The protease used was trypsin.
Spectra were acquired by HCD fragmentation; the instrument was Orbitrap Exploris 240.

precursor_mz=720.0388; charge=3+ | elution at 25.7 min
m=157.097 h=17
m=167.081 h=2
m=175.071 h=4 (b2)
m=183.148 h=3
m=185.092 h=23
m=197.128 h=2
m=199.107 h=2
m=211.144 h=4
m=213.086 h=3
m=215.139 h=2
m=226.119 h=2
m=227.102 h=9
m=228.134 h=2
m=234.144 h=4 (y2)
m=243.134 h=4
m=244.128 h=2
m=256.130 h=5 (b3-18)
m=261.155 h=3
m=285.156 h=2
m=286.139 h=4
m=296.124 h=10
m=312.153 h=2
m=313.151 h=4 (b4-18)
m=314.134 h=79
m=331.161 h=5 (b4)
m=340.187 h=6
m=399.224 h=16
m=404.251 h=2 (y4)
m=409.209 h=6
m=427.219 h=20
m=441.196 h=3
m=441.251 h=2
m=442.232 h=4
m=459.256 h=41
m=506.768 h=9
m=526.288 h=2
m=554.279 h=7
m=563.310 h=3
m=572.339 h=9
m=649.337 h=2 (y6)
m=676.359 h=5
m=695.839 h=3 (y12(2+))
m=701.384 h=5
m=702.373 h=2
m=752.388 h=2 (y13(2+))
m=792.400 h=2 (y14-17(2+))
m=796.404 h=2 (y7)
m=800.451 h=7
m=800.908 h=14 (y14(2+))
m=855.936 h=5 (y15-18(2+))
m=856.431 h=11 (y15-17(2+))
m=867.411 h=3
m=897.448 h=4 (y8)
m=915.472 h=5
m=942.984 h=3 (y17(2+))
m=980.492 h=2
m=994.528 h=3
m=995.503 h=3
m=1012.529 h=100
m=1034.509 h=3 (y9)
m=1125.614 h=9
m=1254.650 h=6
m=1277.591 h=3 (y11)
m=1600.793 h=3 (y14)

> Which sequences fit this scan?
SSVGVQPILNEHTFC(pam)AGLSK
Probability correct: 99%

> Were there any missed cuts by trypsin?
There are none.

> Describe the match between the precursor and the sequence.
The deviation from the calculated m/z of 720.0369 is +2.7 ppm.

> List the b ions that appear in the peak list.
b2 and b4.

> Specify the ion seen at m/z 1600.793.
For m/z 1600.793, the assignment is y14: the last 14 residues (PILNEHTFCAGLSK), charge 1+.